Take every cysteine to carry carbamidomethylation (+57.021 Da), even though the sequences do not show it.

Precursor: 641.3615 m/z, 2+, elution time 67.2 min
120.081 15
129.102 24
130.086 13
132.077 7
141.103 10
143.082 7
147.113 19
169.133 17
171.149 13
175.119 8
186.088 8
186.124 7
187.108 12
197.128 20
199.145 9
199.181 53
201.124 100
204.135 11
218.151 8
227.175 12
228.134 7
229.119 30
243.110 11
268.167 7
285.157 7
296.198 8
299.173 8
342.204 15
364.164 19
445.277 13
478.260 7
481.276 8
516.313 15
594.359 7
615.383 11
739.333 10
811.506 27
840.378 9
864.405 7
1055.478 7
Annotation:
- 147.113: y1 +K
- 218.151: y2 +A
- 445.277: y4 +NL
- 516.313: y5 +A
- 615.383: y6 +V
- 811.506: y8 +PV
- 229.119: b2 +DI
- 129.102: y1-18
- 130.086: y1-17
- 201.124: a2
- 228.134: internal-IGG
- 243.110: internal-GGQ
- 285.157: internal-VAN
- 296.198: internal-PVV
- 299.173: internal-ANL
- 481.276: internal-PVVAN
- 594.359: internal-PVVANL
Shortlist:
#1 DIGGQPVVANLAK, secure
Chemical formula: C56H96N16O18
Error: -0.3 ppm
Explained intensity: 52%
Bonds covered: 7 of 12

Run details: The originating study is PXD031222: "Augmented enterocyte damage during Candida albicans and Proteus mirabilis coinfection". The study's record names Candida albicans and Proteus mirabilis HI4320. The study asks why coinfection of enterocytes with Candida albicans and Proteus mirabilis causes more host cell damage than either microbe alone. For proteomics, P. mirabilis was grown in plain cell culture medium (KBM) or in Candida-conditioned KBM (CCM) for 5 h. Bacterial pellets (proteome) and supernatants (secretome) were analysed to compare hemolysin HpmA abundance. Sample conditions: strain: HI4320; medium: KBM cell culture medium; treatment: none (unconditioned medium); time: 5 h. enzyme=trypsin. Which instrument? Q Exactive HF.